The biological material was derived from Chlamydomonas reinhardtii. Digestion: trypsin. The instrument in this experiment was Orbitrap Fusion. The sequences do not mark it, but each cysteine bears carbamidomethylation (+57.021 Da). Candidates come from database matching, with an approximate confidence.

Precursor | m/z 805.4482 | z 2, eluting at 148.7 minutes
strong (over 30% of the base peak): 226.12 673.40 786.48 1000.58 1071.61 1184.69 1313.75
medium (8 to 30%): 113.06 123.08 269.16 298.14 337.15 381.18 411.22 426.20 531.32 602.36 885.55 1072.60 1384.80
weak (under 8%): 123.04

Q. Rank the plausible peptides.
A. AGPAELADVLAATLAAR
Certainty: high, 99%
Next best: none

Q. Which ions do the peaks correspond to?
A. 531.32 -> y5, 602.36 -> y6, 673.40 -> y7, 786.48 -> y8, 885.55 -> y9, 1000.58 -> y10, 1071.61 -> y11, 1184.69 -> y12, 1313.75 -> y13, 1384.80 -> y14, 226.12 -> b3, 426.20 -> b5, 298.14 -> int PAE, 411.22 -> int PAEL